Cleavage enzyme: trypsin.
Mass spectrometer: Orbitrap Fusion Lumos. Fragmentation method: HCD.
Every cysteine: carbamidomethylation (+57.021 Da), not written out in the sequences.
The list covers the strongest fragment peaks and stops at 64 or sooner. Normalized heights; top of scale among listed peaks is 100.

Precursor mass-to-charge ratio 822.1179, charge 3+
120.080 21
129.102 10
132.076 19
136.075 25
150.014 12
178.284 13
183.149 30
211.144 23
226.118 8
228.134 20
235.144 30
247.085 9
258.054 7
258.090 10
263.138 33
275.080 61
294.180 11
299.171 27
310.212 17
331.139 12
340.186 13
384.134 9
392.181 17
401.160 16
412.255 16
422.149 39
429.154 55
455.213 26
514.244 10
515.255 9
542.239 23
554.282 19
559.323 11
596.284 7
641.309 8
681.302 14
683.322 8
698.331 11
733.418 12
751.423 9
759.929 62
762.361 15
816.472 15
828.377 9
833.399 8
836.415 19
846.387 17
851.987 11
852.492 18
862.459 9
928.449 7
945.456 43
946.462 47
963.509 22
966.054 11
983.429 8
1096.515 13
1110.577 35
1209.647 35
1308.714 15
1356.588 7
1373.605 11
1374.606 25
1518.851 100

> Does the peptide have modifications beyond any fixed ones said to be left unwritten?
Nope.

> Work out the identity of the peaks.
y6 at 733.418 | y7 +E at 862.459 | y8 +T at 963.509 | y9 +F at 1110.577 | y10 +V at 1209.647 | y11 +V at 1308.714 | y13 +PI at 1518.851 | y13²⁺ at 759.929 | y14²⁺ +I at 816.472 | y15²⁺ +A at 851.987 | b2 +NC at 275.080 | b3 +F at 422.149 | b6 +LNL at 762.361 | b7 +A at 833.399 | y1-H2O at 129.102 | y13-NH3²⁺ at 751.423 | b2-NH3 at 258.054 | a2 at 247.085 | NLA internal at 299.171 | PIV internal at 310.212 | LNLA internal at 412.255 | imm. F at 120.080 | y15²⁺ 13C at 852.492

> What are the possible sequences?
NCFLNLAIPIVVFTETTEVRK
How sure: 99%

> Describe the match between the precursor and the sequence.
We calculate m/z 822.1138, so the error is +5.0 ppm.

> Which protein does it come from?
Ubiquitin-like modifier-activating enzyme 6 (UBA6, A0AVT1), residues 923 to 943.

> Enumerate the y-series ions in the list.
y6, y7, y8, y9, y10, y11, y13, y14 and y15.